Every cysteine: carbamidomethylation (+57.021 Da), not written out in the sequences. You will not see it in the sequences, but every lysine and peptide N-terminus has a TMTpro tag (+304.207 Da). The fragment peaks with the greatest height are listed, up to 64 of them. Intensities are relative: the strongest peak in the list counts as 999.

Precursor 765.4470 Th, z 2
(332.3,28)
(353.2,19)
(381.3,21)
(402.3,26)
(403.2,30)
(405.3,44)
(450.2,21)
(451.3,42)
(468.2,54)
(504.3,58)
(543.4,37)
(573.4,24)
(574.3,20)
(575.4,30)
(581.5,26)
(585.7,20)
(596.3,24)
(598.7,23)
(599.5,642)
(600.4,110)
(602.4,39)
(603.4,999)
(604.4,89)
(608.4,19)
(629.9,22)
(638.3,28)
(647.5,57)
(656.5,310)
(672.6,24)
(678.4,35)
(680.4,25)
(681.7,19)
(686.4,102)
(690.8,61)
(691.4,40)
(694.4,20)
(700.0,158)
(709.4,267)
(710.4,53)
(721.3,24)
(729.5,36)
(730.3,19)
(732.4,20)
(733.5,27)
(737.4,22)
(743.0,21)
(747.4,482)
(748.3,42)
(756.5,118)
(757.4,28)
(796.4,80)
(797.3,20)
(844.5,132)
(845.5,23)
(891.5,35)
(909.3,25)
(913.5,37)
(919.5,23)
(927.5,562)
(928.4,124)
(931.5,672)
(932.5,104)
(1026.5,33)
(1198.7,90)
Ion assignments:
  332.3 y3 +LSL
  599.5 y6 +PGL
  686.4 y7 +S
  927.5 y10 +PGS
  1026.5 y11 +V
  504.3 b2 +AQ
  603.4 b3 +V
  844.5 b6 +PGS
  931.5 b7 +S
  1198.7 b10 +PGL
  913.5 b7-H2O
  575.4 a3
  729.5 a5
  756.5 precursor-H2O++
  600.4 y6 isotope
  604.4 b3 isotope
  845.5 b6 isotope
  928.4 y10 isotope
  932.5 b7 isotope
Likeliest peptide: AQVPGSSPGLLSL (firm)
Mods: only the fixed ones
Elemental formula: C62[13C]7H117N15[15N]2O21
Bonds covered: 5 of 12
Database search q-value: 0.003
Protein: THO complex subunit 6 (THOC6, Q86W42)
Protein positions: 291-303
Observed mass: 1528.879 Da
Peptide ends: one end was not made by the enzyme
Order not fixed by the main ion series: A1-Q2, P4-S6, P8-L10, L11-L13

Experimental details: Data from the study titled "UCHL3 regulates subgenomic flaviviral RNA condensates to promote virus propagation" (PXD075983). Source species: Homo sapiens. The study asks which host proteins associate with Zika virus subgenomic flaviviral RNA (sfRNA) during infection. HEK293 cells expressing a BoxB-tagged sfRNA or a control RNA motif together with the BASU biotin ligase were infected with Zika virus or mock-infected, and biotinylated proteins were captured on streptavidin and quantified by isobaric-labelled LC-MS/MS. Experimental condition: strain: HEK293; material: streptavidin pulldown of cell lysate; extract: biotinylated proteins (BASU proximity labelling, streptavidin enrichment); mixed conditions: ZIKV sfRNA-BoxB or control RNA motif, Zika virus or mock infection. The sample was digested using trypsin. Precursors were fragmented using CID; instrument: Q Exactive HF. MS2 resolution: low (0.5 m/z tolerance).